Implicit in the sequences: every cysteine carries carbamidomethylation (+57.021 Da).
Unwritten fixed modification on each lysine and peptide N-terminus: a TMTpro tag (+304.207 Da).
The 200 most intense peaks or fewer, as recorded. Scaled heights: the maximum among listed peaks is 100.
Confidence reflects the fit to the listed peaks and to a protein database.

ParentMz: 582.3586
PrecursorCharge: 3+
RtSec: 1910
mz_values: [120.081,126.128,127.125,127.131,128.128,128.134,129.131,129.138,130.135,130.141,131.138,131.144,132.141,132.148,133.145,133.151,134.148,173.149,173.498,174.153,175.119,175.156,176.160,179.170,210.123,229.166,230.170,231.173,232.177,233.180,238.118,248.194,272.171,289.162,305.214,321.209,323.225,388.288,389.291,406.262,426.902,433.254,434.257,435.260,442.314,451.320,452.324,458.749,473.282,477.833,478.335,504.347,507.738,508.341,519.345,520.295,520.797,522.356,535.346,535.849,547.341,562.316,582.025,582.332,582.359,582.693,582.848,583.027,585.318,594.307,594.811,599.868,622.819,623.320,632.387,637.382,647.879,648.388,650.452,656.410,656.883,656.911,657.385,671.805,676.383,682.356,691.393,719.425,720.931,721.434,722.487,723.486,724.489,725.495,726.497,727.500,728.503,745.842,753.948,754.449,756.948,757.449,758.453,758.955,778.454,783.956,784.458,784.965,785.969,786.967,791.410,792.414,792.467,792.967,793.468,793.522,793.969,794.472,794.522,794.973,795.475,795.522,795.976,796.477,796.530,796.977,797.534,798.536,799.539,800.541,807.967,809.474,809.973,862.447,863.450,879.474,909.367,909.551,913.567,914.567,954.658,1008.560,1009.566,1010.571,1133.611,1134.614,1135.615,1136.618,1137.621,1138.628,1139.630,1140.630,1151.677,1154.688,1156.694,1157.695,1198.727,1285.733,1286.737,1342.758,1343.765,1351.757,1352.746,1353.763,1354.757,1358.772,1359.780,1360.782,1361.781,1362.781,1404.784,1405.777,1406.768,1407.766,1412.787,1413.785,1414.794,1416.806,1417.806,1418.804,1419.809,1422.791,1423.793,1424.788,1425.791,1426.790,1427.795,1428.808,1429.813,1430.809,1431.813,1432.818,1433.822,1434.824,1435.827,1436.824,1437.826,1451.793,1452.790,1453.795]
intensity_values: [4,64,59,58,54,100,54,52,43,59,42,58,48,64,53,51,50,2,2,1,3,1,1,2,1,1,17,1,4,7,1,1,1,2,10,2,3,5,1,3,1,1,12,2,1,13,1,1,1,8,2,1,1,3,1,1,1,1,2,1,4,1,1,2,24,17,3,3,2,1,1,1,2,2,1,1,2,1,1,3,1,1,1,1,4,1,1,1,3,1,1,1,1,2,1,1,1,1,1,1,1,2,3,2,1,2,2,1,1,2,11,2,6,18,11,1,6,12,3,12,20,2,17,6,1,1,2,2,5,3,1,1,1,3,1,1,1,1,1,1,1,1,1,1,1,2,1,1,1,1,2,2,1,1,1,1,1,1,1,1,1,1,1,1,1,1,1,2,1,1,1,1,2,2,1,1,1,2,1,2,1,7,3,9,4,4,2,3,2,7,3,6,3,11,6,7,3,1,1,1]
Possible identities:
1. ELEDAKK (confident, 99%)
Elemental formula: C59[13C]21H136N12[15N]6O23 | Monoisotopic mass: 1744.0552 Da | Mass error: -0.7 ppm | Share of listed intensity explained: 73% | Backbone bonds with an ion: 6 of 6 | Residues the ladder does not order: none
Labelled peaks:
126.128 → tag reporter
127.125 → tag reporter
127.131 → tag reporter
128.128 → tag reporter
128.134 → tag reporter
129.131 → tag reporter
129.138 → tag reporter
130.135 → tag reporter
130.141 → tag reporter
131.138 → tag reporter
131.144 → tag reporter
132.141 → tag reporter
132.148 → tag reporter
133.145 → tag reporter
133.151 → tag reporter
134.148 → tag reporter
305.214 → cleaved tag
406.262 → a1+
434.257 → b1+
435.260 → b1+ iso1
442.314 → y2++
451.320 → y1+
452.324 → y1+ iso1
477.833 → y3++
478.335 → y3++ iso1
519.345 → a2+
535.346 → y4++
535.849 → y4++ iso1
547.341 → b2+
582.359 → prec+++
582.693 → prec+++ iso1
583.027 → prec+++ iso2
599.868 → y5++
647.879 → b6++
656.410 → y6++
656.911 → y6++ iso1
676.383 → b3+
791.410 → b4+
792.414 → b4+ iso1
862.447 → b5+
863.450 → b5+ iso1
954.658 → y3+
1198.727 → y5+

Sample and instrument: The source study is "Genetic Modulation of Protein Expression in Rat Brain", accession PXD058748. The sample was sourced from Rattus norvegicus. Enzyme used for proteolysis: trypsin. MS instrument: Orbitrap Fusion | fragmentation: HCD.